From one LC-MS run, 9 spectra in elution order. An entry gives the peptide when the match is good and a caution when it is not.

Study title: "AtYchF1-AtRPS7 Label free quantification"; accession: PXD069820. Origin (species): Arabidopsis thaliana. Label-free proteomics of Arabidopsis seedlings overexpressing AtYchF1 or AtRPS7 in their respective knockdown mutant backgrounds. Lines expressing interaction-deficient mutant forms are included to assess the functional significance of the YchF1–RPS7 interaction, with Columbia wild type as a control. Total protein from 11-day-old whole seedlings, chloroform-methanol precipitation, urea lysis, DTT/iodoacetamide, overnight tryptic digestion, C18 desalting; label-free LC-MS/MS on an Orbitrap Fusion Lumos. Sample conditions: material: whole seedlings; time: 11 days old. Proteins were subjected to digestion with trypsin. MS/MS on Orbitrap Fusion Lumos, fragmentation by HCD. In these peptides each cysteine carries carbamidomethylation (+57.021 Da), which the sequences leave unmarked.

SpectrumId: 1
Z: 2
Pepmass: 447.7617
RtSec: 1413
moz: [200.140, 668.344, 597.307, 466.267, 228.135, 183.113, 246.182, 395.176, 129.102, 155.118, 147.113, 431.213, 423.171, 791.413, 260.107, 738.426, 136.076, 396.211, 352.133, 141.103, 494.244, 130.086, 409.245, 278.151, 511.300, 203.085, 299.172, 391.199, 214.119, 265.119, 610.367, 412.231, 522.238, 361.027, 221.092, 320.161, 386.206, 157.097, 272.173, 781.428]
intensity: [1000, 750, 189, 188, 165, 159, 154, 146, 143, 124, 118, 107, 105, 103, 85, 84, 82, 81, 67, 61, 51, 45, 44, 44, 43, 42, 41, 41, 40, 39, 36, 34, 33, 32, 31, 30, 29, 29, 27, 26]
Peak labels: y1 +K = 147.113; y3 +HQ = 412.231; y4 +V = 511.300; y5 +V = 610.367; y7 +GA = 738.426; b1 +[+43.0058]-L = 157.097; b2 +G = 214.119; y1-NH3 = 130.086; a1 = 129.102
What it could be: {"[+43.0058]-LGAVVHQK": 0.40}

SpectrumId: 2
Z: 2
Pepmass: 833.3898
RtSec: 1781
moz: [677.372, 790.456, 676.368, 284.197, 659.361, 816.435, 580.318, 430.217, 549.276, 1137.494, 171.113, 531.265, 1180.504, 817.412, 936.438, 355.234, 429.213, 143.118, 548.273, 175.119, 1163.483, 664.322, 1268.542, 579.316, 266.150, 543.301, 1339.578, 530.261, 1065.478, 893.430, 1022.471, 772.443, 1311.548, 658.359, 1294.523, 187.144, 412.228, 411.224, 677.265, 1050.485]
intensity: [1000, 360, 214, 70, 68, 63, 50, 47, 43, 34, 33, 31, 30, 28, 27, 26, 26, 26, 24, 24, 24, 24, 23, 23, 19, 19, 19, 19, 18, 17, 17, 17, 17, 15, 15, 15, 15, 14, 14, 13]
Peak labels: y1 +R = 175.119; y5 = 664.322; y8 +SNA = 936.438; y9 +E = 1065.478; y10 +D = 1180.504; y11 +M = 1311.548; b2 +GI = 171.113; b3 +L = 284.197; b4 +A = 355.234; y10-NH3 = 1163.483; y11-NH3 = 1294.523; a2 = 143.118
What it could be: {"GILAMDESNATCGK[+43.0058]R": 0.35}

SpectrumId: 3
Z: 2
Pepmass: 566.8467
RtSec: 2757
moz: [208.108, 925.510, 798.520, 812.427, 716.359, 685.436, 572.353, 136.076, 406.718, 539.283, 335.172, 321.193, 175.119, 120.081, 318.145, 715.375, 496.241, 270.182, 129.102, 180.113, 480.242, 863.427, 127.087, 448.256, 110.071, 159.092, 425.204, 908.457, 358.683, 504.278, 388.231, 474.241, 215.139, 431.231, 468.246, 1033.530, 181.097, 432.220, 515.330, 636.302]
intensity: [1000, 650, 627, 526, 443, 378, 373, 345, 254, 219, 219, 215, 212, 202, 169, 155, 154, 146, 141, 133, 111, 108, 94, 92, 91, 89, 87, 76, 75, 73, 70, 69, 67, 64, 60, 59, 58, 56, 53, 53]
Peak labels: y1 +R = 175.119; y5 = 515.330; y6 +G = 572.353; y7 +L = 685.436; y8 +L = 798.520; b2 +[+43.0058]-YK = 335.172; b3 +L = 448.256; b2-NH3 = 318.145; b3-NH3 = 431.231; Imm-Y = 136.076
What it could be: {"[+43.0058]-YKLLGGLAVR": 0.55, "YK[+43.0058]LLGGLAVR": 0.30}
Localization is not certain.

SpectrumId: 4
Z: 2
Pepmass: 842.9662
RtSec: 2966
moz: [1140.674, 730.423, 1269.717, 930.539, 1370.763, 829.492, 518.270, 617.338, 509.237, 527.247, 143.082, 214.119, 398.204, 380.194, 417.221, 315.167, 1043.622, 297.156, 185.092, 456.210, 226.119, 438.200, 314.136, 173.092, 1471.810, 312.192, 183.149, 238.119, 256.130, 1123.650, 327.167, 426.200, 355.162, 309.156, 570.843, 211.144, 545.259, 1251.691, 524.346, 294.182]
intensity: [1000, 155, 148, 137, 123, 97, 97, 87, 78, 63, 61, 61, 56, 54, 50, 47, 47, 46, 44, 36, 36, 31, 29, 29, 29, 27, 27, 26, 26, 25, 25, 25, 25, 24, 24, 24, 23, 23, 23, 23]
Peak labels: y5 = 417.221; y6 +T = 518.270; y7 +V = 617.338; y8 +L = 730.423; y9 +V = 829.492; y10 +T = 930.539; y11 +L = 1043.622; y12 +P = 1140.674; y12++ = 570.843; y13 +E = 1269.717; y14 +T = 1370.763; y15 +T = 1471.810; b2 +AA = 143.082; b3 +A = 214.119; b4 +T = 315.167; b6 +TE = 545.259; y12-NH3 = 1123.650; b4-H2O = 297.156; b5-H2O = 398.204; b6-H2O = 527.247; internal AT = 173.092; internal PL-CO = 183.149; internal PL = 211.144; internal PLT-H2O = 294.182; internal PLT = 312.192; internal PLTVL = 524.346
What it could be: {"AAATTEPLTVLVTGAGGR": 0.99}
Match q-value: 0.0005

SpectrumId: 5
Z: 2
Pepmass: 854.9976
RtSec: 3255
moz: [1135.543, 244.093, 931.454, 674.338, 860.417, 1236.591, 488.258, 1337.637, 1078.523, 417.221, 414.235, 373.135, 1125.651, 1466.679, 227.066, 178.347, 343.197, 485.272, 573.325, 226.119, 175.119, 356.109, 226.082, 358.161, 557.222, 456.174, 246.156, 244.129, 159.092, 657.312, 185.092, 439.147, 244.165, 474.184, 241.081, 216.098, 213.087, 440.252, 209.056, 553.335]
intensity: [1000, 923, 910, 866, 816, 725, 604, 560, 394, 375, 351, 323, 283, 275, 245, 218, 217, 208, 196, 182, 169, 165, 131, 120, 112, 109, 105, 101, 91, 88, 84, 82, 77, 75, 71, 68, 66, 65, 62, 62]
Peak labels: y5 = 573.325; y10 = 1125.651; b2 +[+43.0058]-TV = 244.129; b3 +V = 343.197; b4 +A = 414.235; b5 +A = 485.272; b2-H2O = 226.119
What it could be: {"[+43.0058]-TVVAAVPVDKLPLESK": 0.40, "TLQPFILKKQHEAR": 0.10}
More than one peptide fits the precursor and some of the fragments.

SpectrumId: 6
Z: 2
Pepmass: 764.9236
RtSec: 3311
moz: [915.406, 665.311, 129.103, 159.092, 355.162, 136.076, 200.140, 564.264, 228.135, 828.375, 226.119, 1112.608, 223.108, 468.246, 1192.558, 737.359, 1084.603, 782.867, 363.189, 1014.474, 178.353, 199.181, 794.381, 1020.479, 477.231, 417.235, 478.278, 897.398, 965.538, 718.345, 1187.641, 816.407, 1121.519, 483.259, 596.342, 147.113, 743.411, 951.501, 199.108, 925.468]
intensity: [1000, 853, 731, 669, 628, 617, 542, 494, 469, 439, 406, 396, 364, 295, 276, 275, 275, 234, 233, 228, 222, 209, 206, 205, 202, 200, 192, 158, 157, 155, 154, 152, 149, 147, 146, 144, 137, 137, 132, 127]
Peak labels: y4 = 417.235; y10 = 1187.641; b8 = 965.538; b9 +F = 1112.608; a2 = 199.181
What it could be: {"LLDPIREQFPTIS": 0.55}

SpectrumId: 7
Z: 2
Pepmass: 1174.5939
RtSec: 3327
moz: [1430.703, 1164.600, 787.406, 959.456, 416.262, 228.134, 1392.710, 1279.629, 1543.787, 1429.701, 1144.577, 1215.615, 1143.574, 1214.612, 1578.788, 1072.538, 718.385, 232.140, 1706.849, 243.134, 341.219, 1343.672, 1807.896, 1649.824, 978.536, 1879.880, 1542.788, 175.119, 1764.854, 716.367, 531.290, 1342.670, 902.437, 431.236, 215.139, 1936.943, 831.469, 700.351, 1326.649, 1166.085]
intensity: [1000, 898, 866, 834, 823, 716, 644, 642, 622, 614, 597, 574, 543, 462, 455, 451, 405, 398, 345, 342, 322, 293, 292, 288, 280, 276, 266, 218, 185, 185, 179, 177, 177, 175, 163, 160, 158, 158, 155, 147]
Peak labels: y1 +R = 175.119; y2 +G = 232.140; y4 +AI = 416.262; y5 +D = 531.290; y7 +NA = 716.367; y8 +A = 787.406; y9 +D = 902.437; y10 +G = 959.456; y11 +L = 1072.538; y12 +A = 1143.574; y13 +A = 1214.612; y14 +Q[+0.9840] = 1343.672; y15 +S = 1430.703; y16 +L = 1543.787; y17 +Y = 1706.849; y18 +T = 1807.896; y19 +E = 1936.943; b2 +VQ = 228.134; b3 +L = 341.219; y14-NH3 = 1326.649; parent-NH3++ = 1166.085; y12 isotope = 1144.577; y13 isotope = 1215.615
What it could be: {"VQLAETYLSQ[+0.9840]AALGDANADAIGR": 0.65}

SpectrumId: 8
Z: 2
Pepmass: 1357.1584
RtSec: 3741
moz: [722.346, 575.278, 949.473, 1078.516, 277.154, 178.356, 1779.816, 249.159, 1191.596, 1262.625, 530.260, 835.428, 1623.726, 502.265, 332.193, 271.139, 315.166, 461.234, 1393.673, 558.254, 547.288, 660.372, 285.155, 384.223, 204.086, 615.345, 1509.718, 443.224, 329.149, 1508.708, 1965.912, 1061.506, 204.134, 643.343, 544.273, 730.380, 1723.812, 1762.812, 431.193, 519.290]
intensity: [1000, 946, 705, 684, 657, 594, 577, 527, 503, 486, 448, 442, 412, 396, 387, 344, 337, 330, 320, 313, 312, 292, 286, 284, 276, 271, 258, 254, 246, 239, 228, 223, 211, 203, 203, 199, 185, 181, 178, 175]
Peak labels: y2 +GK = 204.134; y3 +Q = 332.193; y4 +E = 461.234; y5 +N = 575.278; y6 +F = 722.346; y7 +L = 835.428; y8 +N = 949.473; y9 +E = 1078.516; y10 +L = 1191.596; y11 +A = 1262.625; y12 +M = 1393.673; y13 +D = 1508.708; y14 +D = 1623.726; y16 +GV = 1779.816; y17 +W = 1965.912; b2 +LY = 277.154; b5 +VGN = 547.288; b6 +L = 660.372; y3-NH3 = 315.166; y4-H2O = 443.224; y5-NH3 = 558.254; b5-NH3 = 530.260; b6-NH3 = 643.343; b7-NH3 = 730.380; a2 = 249.159; a5 = 519.290; internal VGN = 271.139; internal GNL = 285.155; internal VGNL = 384.223; internal DMAL = 431.193; y13 isotope = 1509.718
What it could be: {"LYVGNLSWGVDDMALENLFNEQGK via the M+1 peak": 0.99}
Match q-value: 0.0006

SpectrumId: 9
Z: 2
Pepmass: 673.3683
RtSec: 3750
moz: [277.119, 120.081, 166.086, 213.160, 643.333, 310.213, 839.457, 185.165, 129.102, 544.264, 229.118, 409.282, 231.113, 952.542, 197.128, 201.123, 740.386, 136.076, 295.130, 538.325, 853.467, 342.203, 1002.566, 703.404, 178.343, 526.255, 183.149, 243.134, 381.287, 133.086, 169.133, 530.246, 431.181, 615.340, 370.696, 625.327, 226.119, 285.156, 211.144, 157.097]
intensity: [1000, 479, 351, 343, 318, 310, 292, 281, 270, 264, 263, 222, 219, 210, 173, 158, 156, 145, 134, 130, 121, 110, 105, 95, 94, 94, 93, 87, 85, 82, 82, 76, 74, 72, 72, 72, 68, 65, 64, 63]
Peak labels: y1 +F = 166.086; y2 +E = 295.130; y6 = 703.404; b2 +VL = 213.160; b3 +E = 342.203; b5 +SD = 544.264; b6 +V = 643.333; b7 +P = 740.386; b8 +V = 839.457; b9 +L = 952.542; y2-H2O = 277.119; b5-H2O = 526.255; b6-H2O = 625.327; a2 = 185.165; a6 = 615.340; internal VP-CO = 169.133; internal VP = 197.128; internal VE-CO = 201.123; internal VE = 229.118; internal LE = 243.134; internal PVL = 310.213; internal VPVL = 409.282; internal ESDV = 431.181; internal PVLVE = 538.325; Imm-F = 120.081
What it could be: {"VLESDVPVLVEF": 0.99}
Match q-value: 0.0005